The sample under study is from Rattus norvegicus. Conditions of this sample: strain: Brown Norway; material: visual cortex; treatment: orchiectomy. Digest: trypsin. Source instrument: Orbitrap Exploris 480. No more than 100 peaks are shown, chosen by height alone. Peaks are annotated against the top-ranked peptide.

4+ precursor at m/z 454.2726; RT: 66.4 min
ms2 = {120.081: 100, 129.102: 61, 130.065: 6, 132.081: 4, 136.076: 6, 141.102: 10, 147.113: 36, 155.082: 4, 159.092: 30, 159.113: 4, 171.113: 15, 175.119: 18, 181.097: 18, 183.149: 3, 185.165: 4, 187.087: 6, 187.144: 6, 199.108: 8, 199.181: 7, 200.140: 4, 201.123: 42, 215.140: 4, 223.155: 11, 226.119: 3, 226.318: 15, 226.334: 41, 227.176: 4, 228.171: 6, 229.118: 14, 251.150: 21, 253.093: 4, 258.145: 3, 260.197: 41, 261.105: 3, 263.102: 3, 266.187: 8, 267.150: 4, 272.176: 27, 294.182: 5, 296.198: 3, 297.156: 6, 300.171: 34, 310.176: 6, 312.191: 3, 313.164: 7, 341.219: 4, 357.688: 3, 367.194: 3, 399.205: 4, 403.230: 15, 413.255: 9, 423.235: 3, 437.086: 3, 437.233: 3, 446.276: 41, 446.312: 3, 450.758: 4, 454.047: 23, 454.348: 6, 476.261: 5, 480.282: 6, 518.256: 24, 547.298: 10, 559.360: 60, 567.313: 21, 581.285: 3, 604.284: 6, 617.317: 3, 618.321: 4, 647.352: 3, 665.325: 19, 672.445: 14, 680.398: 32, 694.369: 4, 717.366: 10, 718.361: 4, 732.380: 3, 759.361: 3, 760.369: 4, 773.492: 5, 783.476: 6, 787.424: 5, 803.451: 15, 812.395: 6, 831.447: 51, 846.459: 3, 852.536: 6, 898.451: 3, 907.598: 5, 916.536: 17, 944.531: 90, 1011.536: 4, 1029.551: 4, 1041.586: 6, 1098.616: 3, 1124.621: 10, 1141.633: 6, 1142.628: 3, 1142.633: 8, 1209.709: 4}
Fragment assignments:
147.11 → y1 +K
260.20 → y2 +L
446.28 → y3 +W
559.36 → y4 +L
672.45 → y5 +I
773.49 → y6 +T
228.17 → b2 +VK
617.32 → b5 +HDH
831.45 → b7 +TL
944.53 → b8 +I
1041.59 → b9 +P
1142.63 → b10 +T
129.10 → y1-H2O
852.54 → y7-H2O
1124.62 → b10-H2O
803.45 → a7
916.54 → a8
294.18 → int. IPT-H2O
312.19 → int. IPT
413.26 → int. ILW
159.09 → imm W
Top candidate: VKHDHTLIPTILWLK - 0.99
Calculated mass: 1813.0614 Da
Intensity explained: 40%
Bond coverage: 10 of 14
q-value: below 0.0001
Precursor neutral mass: 1813.061 Da
Probable second peptide in the scan: HIPGAAFFDIDR, 3+, precursor 453.57. Ions: y1 175.12, b2 251.15, y3 403.23, b5 476.26, y4 518.26, b6 547.30, y5 665.33, b7 694.37, y6 812.40